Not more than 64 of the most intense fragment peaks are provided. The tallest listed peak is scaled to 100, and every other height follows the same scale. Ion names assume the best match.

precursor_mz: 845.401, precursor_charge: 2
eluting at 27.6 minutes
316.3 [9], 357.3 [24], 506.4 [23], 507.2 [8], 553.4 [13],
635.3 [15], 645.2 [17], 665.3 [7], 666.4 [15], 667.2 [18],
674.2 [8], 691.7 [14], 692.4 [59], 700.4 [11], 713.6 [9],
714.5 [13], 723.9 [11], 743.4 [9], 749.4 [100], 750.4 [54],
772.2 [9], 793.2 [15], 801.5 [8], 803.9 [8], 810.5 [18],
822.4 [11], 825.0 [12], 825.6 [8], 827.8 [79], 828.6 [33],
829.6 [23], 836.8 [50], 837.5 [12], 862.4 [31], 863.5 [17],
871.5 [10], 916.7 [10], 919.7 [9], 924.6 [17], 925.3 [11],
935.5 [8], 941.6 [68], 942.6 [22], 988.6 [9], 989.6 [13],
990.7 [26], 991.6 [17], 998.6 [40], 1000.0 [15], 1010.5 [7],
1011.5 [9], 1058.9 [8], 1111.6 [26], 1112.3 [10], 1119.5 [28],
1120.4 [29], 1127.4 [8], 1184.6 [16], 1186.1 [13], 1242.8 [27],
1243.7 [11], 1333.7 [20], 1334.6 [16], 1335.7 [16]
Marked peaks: 749.4 (y7); 941.6 (b8); 692.4 (y6); 750.4 (y7 M+1); 836.8 (precursor-H2O(2+)); 998.6 (b9); 862.4 (y8); 1119.5 (y10); 990.7 (y9); 357.3 (b3); 506.4 (y4); 942.6 (b8 M+1); 1333.7 (y12); 810.5 (b7-H2O); 863.5 (y8 M+1); 991.6 (y9 M+1); 924.6 (b8-NH3); 1184.6 (b11); 1334.6 (y12 M+1); 635.3 (y5); 553.4 (b5-H2O); 700.4 (b6); 507.2 (y4 M+1); 674.2 (y6-H2O)
Leading candidate: NEITLEQIGGEDSER [99%]
Elemental formula: C68H112N20O30 | Share of listed intensity explained: 54% | Bond coverage: 8 of 14 | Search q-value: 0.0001 | Order not fixed by the main ion series: N1-I3, T4-L5, D12-R15

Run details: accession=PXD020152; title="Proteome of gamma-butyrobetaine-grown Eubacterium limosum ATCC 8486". Sample from Eubacterium limosum. The sample: strain: ATCC 8486; genome: CP019962.1; material: cells; treatment: gamma-butyrobetaine as growth substrate; dose: 50 mM; medium: defined anaerobic low salt medium. Proteolysis was carried out with trypsin. MS instrument: Orbitrap Fusion. The fragment scans are low resolution (about ±0.5 m/z).